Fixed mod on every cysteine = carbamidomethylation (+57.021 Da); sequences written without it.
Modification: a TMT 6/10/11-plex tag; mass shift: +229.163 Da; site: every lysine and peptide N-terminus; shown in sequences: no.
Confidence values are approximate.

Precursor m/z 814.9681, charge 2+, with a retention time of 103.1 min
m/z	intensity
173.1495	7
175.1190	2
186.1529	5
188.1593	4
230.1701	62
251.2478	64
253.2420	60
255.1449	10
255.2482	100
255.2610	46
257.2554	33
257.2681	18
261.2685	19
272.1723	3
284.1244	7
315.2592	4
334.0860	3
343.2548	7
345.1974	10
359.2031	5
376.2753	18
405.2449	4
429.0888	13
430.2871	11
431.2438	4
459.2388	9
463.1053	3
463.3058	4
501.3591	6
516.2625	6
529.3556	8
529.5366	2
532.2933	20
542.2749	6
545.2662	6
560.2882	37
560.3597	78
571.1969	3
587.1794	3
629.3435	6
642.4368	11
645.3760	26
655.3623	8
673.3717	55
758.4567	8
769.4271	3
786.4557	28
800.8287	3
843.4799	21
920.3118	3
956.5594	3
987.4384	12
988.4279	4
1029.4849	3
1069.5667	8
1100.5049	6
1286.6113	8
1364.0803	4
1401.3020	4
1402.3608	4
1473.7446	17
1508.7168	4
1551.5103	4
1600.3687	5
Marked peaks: 376.2753 [y1], 463.3058 [y2], 560.3597 [y3], 843.4799 [y6], 956.5594 [y7], 345.1974 [b1], 459.2388 [b2], 560.2882 [b3], 673.3717 [b4], 786.4557 [b5], 1069.5667 [b8], 542.2749 [b3-H2O], 655.3623 [b4-H2O], 769.4271 [b5-NH3], 431.2438 [a2], 532.2933 [a3], 645.3760 [a4], 758.4567 [a5], 284.1244 [int PAD], 230.1701 [intact tag]
Possible identities:
1) DNTLLPADPSK: 0.99
PTMs: only the fixed ones; Formula: C66[13C]8H123N15[15N]2O23; Explained intensity: 43%; Bond coverage: 8 of 10; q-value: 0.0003; Protein's organism: Cyprinodon variegatus; Measured neutral mass: 1627.922 Da; Residues whose order the peaks leave open: P6-D8

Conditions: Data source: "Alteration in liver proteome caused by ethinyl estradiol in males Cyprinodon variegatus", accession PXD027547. The analysed material came from Cyprinodon variegatus. Protein cleavage by trypsin. Measurements were performed with LTQ Orbitrap Elite as the instrument.